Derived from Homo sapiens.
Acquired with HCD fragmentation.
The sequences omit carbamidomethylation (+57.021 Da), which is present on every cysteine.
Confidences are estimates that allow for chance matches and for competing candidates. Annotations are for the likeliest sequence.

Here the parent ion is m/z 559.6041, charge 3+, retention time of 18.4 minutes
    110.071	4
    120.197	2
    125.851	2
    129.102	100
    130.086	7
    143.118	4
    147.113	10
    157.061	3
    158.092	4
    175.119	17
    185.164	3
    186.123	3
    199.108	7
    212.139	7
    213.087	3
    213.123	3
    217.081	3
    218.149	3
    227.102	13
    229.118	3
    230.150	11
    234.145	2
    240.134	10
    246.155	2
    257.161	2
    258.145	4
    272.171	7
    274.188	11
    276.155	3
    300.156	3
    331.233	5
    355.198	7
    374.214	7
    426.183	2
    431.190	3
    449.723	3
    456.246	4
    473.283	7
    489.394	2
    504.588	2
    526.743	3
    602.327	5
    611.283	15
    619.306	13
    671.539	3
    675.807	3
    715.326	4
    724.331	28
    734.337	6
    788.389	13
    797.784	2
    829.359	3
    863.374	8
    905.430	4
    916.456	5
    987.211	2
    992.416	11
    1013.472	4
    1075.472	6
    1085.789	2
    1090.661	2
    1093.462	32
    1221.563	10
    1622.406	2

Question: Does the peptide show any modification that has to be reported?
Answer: Modifications to report: none.

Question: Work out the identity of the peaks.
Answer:
- 175.119: y1 +R
- 274.188: y2 +V
- 619.306: y5 +SEE
- 734.337: y6 +D
- 863.374: y7 +E
- 992.416: y8 +E
- 1093.462: y9 +T
- 1221.563: y10 +K
- 611.283: y10^2
- 675.807: y11^2 +E
- 724.331: y12^2 +P
- 230.150: b2 +TK
- 456.246: b4 +PE
- 158.092: y1-NH3
- 257.161: y2-NH3
- 715.326: y12-H2O^2
- 212.139: b2-H2O
- 213.123: b2-NH3
- 199.108: PE-CO internal
- 217.081: SE internal
- 227.102: PE internal
- 229.118: EV internal
- 240.134: EK-H2O internal
- 258.145: EK internal
- 355.198: KPE internal

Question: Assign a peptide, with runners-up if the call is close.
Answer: TKPEKTEEDSEEVR
Confidence in the match: 0.98

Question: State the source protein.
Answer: Hsp90 co-chaperone Cdc37 (CDC37, Q16543), residues 131 to 144.